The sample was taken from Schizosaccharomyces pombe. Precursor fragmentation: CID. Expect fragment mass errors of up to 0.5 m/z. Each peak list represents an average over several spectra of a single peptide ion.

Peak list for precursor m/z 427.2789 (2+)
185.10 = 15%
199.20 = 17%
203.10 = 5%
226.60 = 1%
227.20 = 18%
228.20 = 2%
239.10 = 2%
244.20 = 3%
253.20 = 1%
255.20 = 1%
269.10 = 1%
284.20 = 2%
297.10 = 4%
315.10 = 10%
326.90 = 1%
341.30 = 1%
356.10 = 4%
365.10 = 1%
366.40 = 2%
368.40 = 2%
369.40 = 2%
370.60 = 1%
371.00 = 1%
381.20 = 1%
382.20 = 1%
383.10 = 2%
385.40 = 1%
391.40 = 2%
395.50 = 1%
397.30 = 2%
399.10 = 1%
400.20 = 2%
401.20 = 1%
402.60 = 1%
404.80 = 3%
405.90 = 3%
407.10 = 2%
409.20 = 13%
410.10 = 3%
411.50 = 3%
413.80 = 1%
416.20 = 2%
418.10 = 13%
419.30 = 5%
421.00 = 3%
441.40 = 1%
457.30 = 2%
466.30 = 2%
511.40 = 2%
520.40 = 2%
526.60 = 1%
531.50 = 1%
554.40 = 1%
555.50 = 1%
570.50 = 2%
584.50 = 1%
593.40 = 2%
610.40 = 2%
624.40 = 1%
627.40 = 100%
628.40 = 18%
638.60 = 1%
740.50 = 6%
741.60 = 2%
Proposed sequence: ILGLNVPK (firm)
Modifications: none; Formula: C40H72N10O10; Calculated monoisotopic mass: 852.5433 Da; Intensity explained: 58%; From protein: Small ribosomal subunit protein uS3m (var1, P21547); Taxon: Schizosaccharomyces pombe; Order taken from the database: G3-L4, P7-K8
Marked peaks: y2 (244.20) | y4 (457.30) | y6 (627.40) | y7 (740.50) | b2 (227.20) | b5 (511.40) | a2 (199.20) | a4 (369.40) | precursor-H2O 2+ (418.10) | y6 13C (628.40) | y7 13C (741.60)